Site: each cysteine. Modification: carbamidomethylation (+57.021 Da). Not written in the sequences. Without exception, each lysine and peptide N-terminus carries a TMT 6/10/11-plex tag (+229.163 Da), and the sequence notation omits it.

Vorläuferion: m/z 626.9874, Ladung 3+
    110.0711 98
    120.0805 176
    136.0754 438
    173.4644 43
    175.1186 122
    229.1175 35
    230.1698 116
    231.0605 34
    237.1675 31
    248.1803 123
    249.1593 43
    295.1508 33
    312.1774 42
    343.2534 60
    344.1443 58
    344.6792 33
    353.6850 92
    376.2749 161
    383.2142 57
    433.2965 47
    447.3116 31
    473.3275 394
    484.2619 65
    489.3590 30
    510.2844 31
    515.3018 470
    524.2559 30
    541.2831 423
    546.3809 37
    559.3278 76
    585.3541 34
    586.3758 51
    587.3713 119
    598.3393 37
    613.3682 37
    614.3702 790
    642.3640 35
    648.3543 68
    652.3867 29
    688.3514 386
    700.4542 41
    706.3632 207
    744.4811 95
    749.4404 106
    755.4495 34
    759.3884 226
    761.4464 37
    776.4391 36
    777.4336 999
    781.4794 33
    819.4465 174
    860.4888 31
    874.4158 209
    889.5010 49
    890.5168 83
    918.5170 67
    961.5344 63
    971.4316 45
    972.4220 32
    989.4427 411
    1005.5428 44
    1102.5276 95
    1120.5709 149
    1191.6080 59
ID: LGDVYIN(deam)DAFGTAHR, 99%
Elemental formula: C81[13C]4H128N21[15N]O26
Precursor mass error: -3.8 ppm
Matched intensity: 72%
Backbone bonds with an ion: 13 of 14
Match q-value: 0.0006
From protein: Phosphoglycerate kinase (CTHT_0037370, G0S7X8)
Location: 157-171
Neutral mass: 1877.940 Da
Order taken from the database: G2-D3
Assignments:
110.0711	immonium H
120.0805	immonium F
136.0754	immonium Y
175.1186	y1
229.1175	IN(deam) internal
230.1698	intact tag
231.0605	N(deam)D internal
295.1508	y2-NH3
312.1774	y2
343.2534	b1
344.1443	IN(deam)D internal
344.6792	y6^2
383.2142	y3
484.2619	y4
515.3018	b3
524.2559	y5-NH3
541.2831	y5
586.3758	a4
614.3702	b4
688.3514	y6
749.4404	a5
759.3884	y7
777.4336	b5
874.4158	y8
890.5168	b6
971.4316	y9-H2O
972.4220	y9-NH3
989.4427	y9
1005.5428	b7
1102.5276	y10
1120.5709	b8
1191.6080	b9

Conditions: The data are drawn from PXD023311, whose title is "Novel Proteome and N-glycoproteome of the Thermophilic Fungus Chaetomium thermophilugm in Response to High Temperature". The sample was obtained from Thermochaetoides thermophila. Peptides were generated by digestion with trypsin. MS2 spectra: HCD, acquired on Q Exactive Plus.